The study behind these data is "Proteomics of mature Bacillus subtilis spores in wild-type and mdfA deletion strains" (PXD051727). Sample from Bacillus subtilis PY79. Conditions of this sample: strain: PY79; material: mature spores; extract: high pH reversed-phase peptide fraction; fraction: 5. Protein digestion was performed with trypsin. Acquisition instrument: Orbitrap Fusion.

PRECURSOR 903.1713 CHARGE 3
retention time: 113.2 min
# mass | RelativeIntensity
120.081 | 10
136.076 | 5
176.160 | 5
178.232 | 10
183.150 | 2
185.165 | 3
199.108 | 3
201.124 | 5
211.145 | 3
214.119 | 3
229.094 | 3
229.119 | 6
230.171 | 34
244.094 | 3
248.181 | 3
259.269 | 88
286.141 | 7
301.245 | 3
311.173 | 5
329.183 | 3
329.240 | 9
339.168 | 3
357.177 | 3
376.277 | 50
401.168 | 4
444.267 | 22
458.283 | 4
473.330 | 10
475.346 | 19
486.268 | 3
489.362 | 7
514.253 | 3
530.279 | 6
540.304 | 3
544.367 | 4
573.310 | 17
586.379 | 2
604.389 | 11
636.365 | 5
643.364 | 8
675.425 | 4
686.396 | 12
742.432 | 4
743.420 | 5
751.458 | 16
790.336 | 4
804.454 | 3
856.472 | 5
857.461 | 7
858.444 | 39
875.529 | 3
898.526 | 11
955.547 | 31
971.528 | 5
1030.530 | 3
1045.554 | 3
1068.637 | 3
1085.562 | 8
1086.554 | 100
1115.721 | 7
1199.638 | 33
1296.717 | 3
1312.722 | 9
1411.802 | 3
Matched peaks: y1 +K[+229.1629] (376.277); y2 +V (475.346); y3 +E (604.389); y4 +F (751.458); y5 +F (898.526); y6 +G (955.547); y7 +L (1068.637); y9 +NN (1296.717); b1 +[+229.1629]-V (329.240); b2 +N[+0.9840] (444.267); b3 +E (573.310); b4 +I (686.396); b5 +G (743.420); b6 +D (858.444); b7 +I (971.528); b8 +D (1086.554); b9 +I (1199.638); b10 +L (1312.722); b11 +V (1411.802); y3-H2O (586.379); a1 (301.245); DI-CO internal (201.124); VN internal (214.119); NN internal (229.094); DI internal (229.119); IGD internal (286.141); GDID internal (401.168); immonium F (120.081); intact tag (230.171)
Assignment: [+229.1629]-VN[+0.9840]EIGDIDILVNNLGFFEVK[+229.1629] 0.99
Modifications: a TMT 6/10/11-plex tag on the N-terminus, deamidation on N2 and a TMT 6/10/11-plex tag on K20
Calculated monoisotopic mass: 2706.4886 Da
Precursor mass error: +1.3 ppm
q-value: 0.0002
Protein match: Uncharacterized oxidoreductase YvrD (yvrD, O34782)
Location: 77-96
Species: Bacillus subtilis
Observed mass: 2706.492 Da